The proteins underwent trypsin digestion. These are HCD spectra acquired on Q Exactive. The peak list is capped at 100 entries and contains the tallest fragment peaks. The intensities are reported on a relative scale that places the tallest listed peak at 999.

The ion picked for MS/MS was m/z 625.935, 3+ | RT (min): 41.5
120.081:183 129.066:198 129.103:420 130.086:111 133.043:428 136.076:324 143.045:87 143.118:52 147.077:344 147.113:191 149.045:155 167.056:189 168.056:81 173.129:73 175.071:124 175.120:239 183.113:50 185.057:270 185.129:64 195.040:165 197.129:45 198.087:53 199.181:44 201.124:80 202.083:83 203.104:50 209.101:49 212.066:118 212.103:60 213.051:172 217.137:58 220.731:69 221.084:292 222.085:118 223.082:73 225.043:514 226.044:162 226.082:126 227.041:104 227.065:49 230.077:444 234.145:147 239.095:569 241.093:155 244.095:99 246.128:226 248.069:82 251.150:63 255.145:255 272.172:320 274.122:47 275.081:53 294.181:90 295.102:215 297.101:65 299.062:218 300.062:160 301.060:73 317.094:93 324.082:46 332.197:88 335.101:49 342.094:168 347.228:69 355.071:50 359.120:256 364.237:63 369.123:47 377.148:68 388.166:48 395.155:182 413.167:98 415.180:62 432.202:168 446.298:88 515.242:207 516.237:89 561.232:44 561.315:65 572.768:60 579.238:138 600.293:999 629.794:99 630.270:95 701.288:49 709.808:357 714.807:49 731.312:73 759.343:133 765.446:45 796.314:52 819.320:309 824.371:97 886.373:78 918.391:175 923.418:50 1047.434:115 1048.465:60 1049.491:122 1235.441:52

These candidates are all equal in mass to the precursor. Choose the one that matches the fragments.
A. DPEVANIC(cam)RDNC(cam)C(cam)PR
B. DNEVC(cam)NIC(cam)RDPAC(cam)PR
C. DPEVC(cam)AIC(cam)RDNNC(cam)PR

B; DNEVC(cam)NIC(cam)RDPAC(cam)PR.

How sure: 99%
Identified fragments: 175.120 (y1), 272.172 (y2), 432.202 (y3), 600.293 (y5), 572.768 (y9²⁺), 629.794 (y10²⁺), 709.808 (y11²⁺), 759.343 (y12²⁺), 230.077 (b2), 359.120 (b3), 255.145 (y2-NH3), 415.180 (y3-NH3), 212.066 (b2-H2O), 213.051 (b2-NH3), 342.094 (b3-NH3), 202.083 (a2), 388.166 (C(cam)NI internal), 133.043 (imm(C(cam)))